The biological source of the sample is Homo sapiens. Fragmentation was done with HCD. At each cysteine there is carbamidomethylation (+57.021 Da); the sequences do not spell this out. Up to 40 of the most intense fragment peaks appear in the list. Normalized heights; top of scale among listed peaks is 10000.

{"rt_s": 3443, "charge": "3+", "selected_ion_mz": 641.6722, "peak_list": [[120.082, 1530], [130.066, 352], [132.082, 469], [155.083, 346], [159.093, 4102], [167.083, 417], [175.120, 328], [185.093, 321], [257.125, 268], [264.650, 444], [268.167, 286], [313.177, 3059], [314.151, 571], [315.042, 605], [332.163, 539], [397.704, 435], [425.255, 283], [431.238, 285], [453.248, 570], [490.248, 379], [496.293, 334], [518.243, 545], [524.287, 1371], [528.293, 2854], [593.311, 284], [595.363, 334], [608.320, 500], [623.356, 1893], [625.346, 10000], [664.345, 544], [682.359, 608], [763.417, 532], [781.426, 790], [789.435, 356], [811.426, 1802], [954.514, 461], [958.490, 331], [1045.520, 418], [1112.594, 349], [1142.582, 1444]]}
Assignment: SAPGLGGAAVPSFWPPNAAR (confidence 0.90)
Mods: none; Chemical formula: C88H131N25O24; Precursor mass error: +7.7 ppm; Intensity explained: 83%; Cleavages seen: 9 of 19; From protein: Fumarate hydratase, mitochondrial (FH, P07954); Species: Homo sapiens; Precursor neutral mass: 1921.995 Da; Residues the ladder does not order: S1-A9, N17-A19
Ion assignments: 120.082 is F immonium, 155.083 is int. PG, 159.093 is W immonium, 167.083 is int. PS-H2O, 175.120 is y1, 185.093 is int. PS, 257.125 is int. NAA, 264.650 is y5++, 268.167 is int. PGL, 313.177 is y6++, 314.151 is int. PSF-H2O, 332.163 is int. PSF, 397.704 is y7-NH3++, 431.238 is y4, 453.248 is int. PGLGGA, 518.243 is int. PSFW, 528.293 is y5, 593.311 is b8-H2O, 608.320 is y6-NH3, 625.346 is y6, 664.345 is b9-H2O, 682.359 is b9, 763.417 is b10-H2O, 781.426 is b10, 811.426 is y7, 958.490 is y8, 1045.520 is y9, 1142.582 is y10